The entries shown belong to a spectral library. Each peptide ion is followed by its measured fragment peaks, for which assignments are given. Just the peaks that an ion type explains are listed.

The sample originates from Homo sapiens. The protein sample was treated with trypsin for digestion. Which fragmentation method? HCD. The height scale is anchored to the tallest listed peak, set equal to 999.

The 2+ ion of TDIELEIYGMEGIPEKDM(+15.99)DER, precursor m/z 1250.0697
175.119 277 y(1)
217.079 76 b(2)
243.134 88 internal IE
304.162 657 y(2)
330.166 72 b(3)
441.200 100 b(4)-H2O
459.209 353 b(4)
554.289 95 b(5)-H2O
572.293 137 b(5)
683.322 137 b(6)-H2O
701.334 484 b(6)
814.411 278 b(7)
971.444 484 y(8)-CH4SO
1020.976 95 y(17)^2
1035.441 999 y(8)
1205.554 280 y(10)
1218.070 565 parent-CH4SO^2
1458.651 146 y(13)-CH4SO
1522.658 370 y(13)
1685.696 274 y(14)
Estimated probability: 99%

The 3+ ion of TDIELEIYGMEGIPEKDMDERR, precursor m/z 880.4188
136.076 115 immonium Y
175.119 186 y(1)
215.139 111 internal IE-CO
217.082 276 b(2)
243.134 277 internal IE
330.166 266 b(3)
441.197 101 b(4)-H2O
459.208 367 b(4)
460.263 125 y(3)
572.293 138 b(5)
588.277 275 y(9)^2
673.330 234 y(11)^2
683.325 101 b(6)-H2O
701.336 245 b(6)
706.329 129 y(5)
803.369 102 y(13)^2
831.882 679 y(14)^2
913.414 999 y(15)^2
969.956 653 y(16)^2
1025.476 124 y(17)-H2O^2
1025.972 200 y(17)-NH3^2
1034.480 716 y(17)^2
1091.021 507 y(18)^2
1146.536 98 y(19)-H2O^2
1155.542 410 y(19)^2
1212.088 102 y(20)^2
Estimated probability: 99%

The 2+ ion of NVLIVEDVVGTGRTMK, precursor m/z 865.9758
130.085 54 y(1)-NH3
147.112 95 y(1)
186.123 679 a(2)
199.181 103 internal LI-CO
214.118 999 b(2)
227.176 85 internal LI
299.208 90 a(3)
327.201 935 b(3)
440.285 286 b(4)
750.391 339 y(7)
849.459 252 y(8)
948.527 175 y(9)
1063.552 251 y(10)
1192.591 672 y(11)
1291.662 884 y(12)
1517.829 295 y(14)
Estimated probability: 99%